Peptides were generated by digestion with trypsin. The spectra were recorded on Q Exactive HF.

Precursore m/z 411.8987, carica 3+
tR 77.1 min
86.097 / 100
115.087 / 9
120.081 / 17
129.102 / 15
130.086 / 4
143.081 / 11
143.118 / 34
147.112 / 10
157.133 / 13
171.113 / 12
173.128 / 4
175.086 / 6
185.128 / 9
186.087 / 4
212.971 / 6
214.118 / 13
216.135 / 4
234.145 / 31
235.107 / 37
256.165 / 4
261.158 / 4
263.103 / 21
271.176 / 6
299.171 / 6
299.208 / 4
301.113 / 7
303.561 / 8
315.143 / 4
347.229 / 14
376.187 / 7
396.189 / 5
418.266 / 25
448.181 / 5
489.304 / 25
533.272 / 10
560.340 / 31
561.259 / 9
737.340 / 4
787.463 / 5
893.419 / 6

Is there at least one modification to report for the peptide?
Nope.

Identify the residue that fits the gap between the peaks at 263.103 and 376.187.
Observed 113.084, residue mass 113.084, matched to leucine or isoleucine (L/I).

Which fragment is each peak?
ion	m/z
y1	147.112
y2	234.145
y3	347.229
y4	418.266
y5	489.304
y6	560.340
y9	787.463
b2	263.103
b3	376.187
y1-H2O	129.102
y1-NH3	130.086
y2-H2O	216.135
a2	235.107
int. AA-CO	115.087
int. AA	143.081
int. GI-CO	143.118
int. LA-CO	157.133
int. GI	171.113
int. LA	185.128
int. AGG	186.087
int. AAA	214.118
int. IAA	256.165
int. FL	261.158
int. LAGG	299.171
imm L/I	86.097
imm F	120.081

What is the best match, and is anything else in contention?
DFLAGGIAAAISK
Est. probability: 0.99

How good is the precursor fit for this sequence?
Error -1.8 ppm vs. calculated m/z 411.8994.

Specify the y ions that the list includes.
y1, y2, y3, y4, y5, y6 and y9.